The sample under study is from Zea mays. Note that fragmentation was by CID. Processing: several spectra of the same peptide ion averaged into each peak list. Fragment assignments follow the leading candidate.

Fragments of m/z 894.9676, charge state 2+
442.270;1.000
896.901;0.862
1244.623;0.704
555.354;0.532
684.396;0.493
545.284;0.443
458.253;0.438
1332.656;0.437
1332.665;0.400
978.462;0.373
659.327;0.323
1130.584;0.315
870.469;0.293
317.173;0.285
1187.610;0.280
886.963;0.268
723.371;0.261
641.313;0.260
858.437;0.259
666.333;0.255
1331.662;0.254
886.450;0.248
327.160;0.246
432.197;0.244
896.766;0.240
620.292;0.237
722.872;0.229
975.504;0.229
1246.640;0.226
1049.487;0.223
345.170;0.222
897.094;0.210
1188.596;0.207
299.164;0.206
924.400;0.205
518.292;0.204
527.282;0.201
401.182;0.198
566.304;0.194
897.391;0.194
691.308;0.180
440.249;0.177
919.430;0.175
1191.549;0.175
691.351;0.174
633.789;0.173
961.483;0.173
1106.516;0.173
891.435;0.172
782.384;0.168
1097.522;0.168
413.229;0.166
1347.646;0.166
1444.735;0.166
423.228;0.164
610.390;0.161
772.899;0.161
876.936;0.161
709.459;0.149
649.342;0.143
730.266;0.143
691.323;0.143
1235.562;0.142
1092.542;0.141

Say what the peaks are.
442.27: y4; 555.35: y5; 684.40: y6; 870.47: y7; 1130.58: y9; 1187.61: y10; 1244.62: y11; 1331.66: y12; 666.33: y12^2+; 722.87: y13^2+; 345.17: b4; 458.25: b5; 545.28: b6; 659.33: b8; 919.43: b10; 1347.65: b13; 327.16: b4-18; 440.25: b5-18; 527.28: b6-18; 641.31: b8-18; 317.17: a4; 891.44: a10; 886.45: p-17^2+; 723.37: y13^2+ M+1; 886.96: p-17^2+ M+1; 1188.60: y10 M+1; 1332.67: y12 M+1

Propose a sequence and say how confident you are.
  GSTVLSGGPYWELPLGR (0.99)

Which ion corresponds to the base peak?
Ion: y4. m/z: 442.270. Corresponds to the last 4 residues (PLGR), charge 1+.

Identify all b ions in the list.
b4, b5, b6, b8, b10 and b13.

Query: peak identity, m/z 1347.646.
What appears at m/z 1347.646 is b13, namely the first 13 residues (GSTVLSGGPYWEL), charge 1+.